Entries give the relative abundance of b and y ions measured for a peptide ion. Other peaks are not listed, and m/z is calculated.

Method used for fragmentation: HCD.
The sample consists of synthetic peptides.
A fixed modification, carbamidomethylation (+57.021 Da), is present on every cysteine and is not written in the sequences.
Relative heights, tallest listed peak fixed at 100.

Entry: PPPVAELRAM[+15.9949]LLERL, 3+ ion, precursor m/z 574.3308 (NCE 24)
132.102 ... 3 [y1+]
195.113 ... 29 [b2+]
288.203 ... 4 [y2+]
391.234 ... 2 [b4+]
509.297 ... 2 [y8++]
530.330 ... 1 [y4+]
565.839 ... 33 [y9++]
591.314 ... 15 [b6+]
630.361 ... 3 [y10++]
665.879 ... 16 [y11++]
715.413 ... 8 [y12++]
717.395 ... 2 [b13++]
763.940 ... 100 [y13++]
812.466 ... 27 [y14++]

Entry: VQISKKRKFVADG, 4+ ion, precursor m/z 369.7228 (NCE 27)
191.066 ... 88 [y2+]
228.134 ... 100 [b2+]
341.218 ... 6 [b3+]
372.573 ... 6 [b9+++]
405.596 ... 9 [b10+++]
416.919 ... 18 [y11+++]
459.605 ... 19 [y12+++]
467.617 ... 50 [b12+++]
558.356 ... 22 [b9++]
568.333 ... 58 [y10++]
607.890 ... 18 [b10++]
624.875 ... 8 [y11++]

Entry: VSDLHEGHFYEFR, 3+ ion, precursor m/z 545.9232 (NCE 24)
175.119 ... 2 [y1+]
187.108 ... 14 [b2+]
302.135 ... 10 [b3+]
307.650 ... 1 [y4++]
322.187 ... 13 [y2+]
381.184 ... 4 [y5++]
415.219 ... 1 [b4+]
438.204 ... 14 [b8++]
449.714 ... 2 [y6++]
451.230 ... 5 [y3+]
478.225 ... 7 [y7++]
511.738 ... 8 [b9++]
542.746 ... 9 [y8++]
552.278 ... 3 [b5+]
593.270 ... 3 [b10++]
611.275 ... 37 [y9++]
614.293 ... 16 [y4+]
657.791 ... 8 [b11++]
667.817 ... 20 [y10++]
681.320 ... 3 [b6+]
725.331 ... 54 [y11++]
731.325 ... 1 [b12++]
738.342 ... 1 [b7+]
761.362 ... 13 [y5+]
768.847 ... 100 [y12++]
875.401 ... 4 [b8+]
898.421 ... 1 [y6+]
955.442 ... 5 [y7+]
1084.485 ... 3 [y8+]

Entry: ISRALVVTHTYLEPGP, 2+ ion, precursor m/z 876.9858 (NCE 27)
116.071 ... 10 [y1+]
173.092 ... 18 [y2+]
270.145 ... 99 [y3+]
399.187 ... 9 [y4+]
539.822 ... 12 [b10++]
621.354 ... 14 [b11++]
640.414 ... 3 [b6+]
677.896 ... 20 [b12++]
739.482 ... 10 [b7+]
742.417 ... 100 [b13++]
790.943 ... 13 [b14++]
819.454 ... 17 [b15++]
840.530 ... 6 [b8+]
977.589 ... 7 [b9+]
1014.489 ... 4 [y9+]
1078.637 ... 5 [b10+]
1241.700 ... 7 [b11+]
1354.784 ... 15 [b12+]
1483.827 ... 64 [b13+]

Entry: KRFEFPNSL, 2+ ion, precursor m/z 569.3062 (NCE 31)
132.102 ... 23 [y1+]
219.134 ... 50 [y2+]
285.203 ... 4 [b2+]
333.177 ... 6 [y3+]
354.695 ... 8 [b5++]
403.221 ... 24 [b6++]
430.230 ... 34 [y4+]
432.272 ... 3 [b3+]
460.243 ... 34 [b7++]
503.759 ... 33 [b8++]
561.314 ... 46 [b4+]
577.298 ... 7 [y5+]
708.383 ... 100 [b5+]
805.436 ... 9 [b6+]
919.478 ... 66 [b7+]
1006.510 ... 10 [b8+]
1009.510 ... 3 [y8+]

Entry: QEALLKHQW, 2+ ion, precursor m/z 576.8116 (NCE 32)
205.097 ... 37 [y1+]
258.108 ... 41 [b2+]
329.146 ... 41 [b3+]
333.156 ... 33 [y2+]
356.200 ... 9 [y5++]
410.737 ... 42 [b7++]
412.742 ... 14 [y6++]
442.230 ... 14 [b4+]
448.261 ... 19 [y7++]
470.215 ... 100 [y3+]
474.767 ... 32 [b8++]
512.782 ... 6 [y8++]
598.310 ... 61 [y4+]
711.394 ... 70 [y5+]
820.468 ... 10 [b7+]
824.478 ... 31 [y6+]
895.515 ... 71 [y7+]
1024.557 ... 10 [y8+]

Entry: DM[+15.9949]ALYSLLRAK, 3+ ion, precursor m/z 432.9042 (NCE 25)
147.113 ... 2 [y1+]
218.150 ... 2 [y2+]
244.171 ... 2 [y4++]
263.070 ... 24 [b2+]
300.713 ... 4 [y5++]
334.107 ... 12 [b3+]
344.229 ... 9 [y6++]
374.251 ... 7 [y3+]
425.761 ... 45 [y7++]
447.191 ... 5 [b4+]
482.303 ... 47 [y8++]
487.335 ... 23 [y4+]
517.821 ... 100 [y9++]
540.281 ... 1 [b9++]
591.339 ... 3 [y10++]
600.419 ... 9 [y5+]
610.254 ... 1 [b5+]
687.451 ... 19 [y6+]
697.286 ... 1 [b6+]
810.370 ... 1 [b7+]
850.515 ... 12 [y7+]
963.599 ... 1 [y8+]

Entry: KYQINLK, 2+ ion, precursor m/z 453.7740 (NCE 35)
147.113 ... 66 [y1+]
260.197 ... 35 [y2+]
292.166 ... 10 [b2+]
374.240 ... 63 [y3+]
420.224 ... 16 [b3+]
487.324 ... 50 [y4+]
533.308 ... 15 [b4+]
615.382 ... 46 [y5+]
647.351 ... 12 [b5+]
760.435 ... 8 [b6+]
778.446 ... 100 [y6+]

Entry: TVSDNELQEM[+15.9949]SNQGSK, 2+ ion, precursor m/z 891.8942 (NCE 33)
147.113 ... 20 [y1+]
201.123 ... 100 [b2+]
234.145 ... 22 [y2+]
288.155 ... 17 [b3+]
291.166 ... 77 [y3+]
403.182 ... 12 [b4+]
419.225 ... 41 [y4+]
512.722 ... 2 [y9++]
517.225 ... 10 [b5+]
533.268 ... 38 [y5+]
569.264 ... 4 [y10++]
620.300 ... 84 [y6+]
646.268 ... 25 [b6+]
759.352 ... 7 [b7+]
767.335 ... 52 [y7+]
896.378 ... 90 [y8+]
1024.436 ... 75 [y9+]
1137.521 ... 58 [y10+]
1266.563 ... 13 [y11+]
1380.606 ... 7 [y12+]
1495.633 ... 5 [y13+]
1582.665 ... 20 [y14+]

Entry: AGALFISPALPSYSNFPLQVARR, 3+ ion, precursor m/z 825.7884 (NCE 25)
129.066 ... 1 [b2+]
175.119 ... 1 [y1+]
200.103 ... 13 [b3+]
313.187 ... 14 [b4+]
460.255 ... 28 [b5+]
573.340 ... 13 [b6+]
660.372 ... 6 [b7+]
767.910 ... 10 [y13++]
824.452 ... 2 [y14++]
828.461 ... 1 [b9+]
859.970 ... 3 [y15++]
908.497 ... 70 [y16++]
941.545 ... 1 [b10+]
952.013 ... 100 [y17++]
1008.555 ... 62 [y18++]
1082.089 ... 37 [y19++]
1138.631 ... 2 [y20++]